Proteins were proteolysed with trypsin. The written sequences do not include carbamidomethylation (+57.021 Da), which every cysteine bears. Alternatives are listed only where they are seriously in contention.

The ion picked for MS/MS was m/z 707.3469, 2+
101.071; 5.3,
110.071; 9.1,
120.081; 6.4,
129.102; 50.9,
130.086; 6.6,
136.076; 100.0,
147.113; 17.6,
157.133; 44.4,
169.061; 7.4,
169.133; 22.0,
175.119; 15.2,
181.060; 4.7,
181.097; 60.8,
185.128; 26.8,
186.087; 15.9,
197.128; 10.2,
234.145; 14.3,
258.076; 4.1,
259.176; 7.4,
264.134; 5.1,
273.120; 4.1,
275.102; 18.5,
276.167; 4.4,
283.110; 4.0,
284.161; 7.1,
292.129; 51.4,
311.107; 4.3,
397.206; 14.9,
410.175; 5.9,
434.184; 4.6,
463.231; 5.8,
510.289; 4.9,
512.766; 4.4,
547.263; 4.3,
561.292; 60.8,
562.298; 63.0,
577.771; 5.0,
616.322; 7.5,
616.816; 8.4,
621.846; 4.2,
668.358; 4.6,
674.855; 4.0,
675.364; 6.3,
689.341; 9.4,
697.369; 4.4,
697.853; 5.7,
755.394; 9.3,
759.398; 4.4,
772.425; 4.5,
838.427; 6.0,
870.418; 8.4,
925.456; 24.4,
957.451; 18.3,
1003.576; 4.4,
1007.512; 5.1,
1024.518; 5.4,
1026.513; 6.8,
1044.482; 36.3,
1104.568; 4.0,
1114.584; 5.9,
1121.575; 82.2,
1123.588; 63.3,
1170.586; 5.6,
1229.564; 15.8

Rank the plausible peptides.
ALGQSSDSSALYSK (confidence 0.99)

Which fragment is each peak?
imm Q 101.071 | y1-H2O 129.102 | y1-NH3 130.086 | imm Y 136.076 | y1 147.113 | a2 157.133 | b2 185.128 | y2 234.145 | GQS internal 273.120 | y3 397.206 | y4 510.289 | y11-H2O++ 577.771 | y6 668.358 | y7 755.394 | y8 870.418 | y9 957.451 | y10 1044.482 | y12 1229.564

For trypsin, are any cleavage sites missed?
None were missed.

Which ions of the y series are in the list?
y1, y2, y3, y4, y6, y7, y8, y9, y10 and y12.

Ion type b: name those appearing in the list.
b2.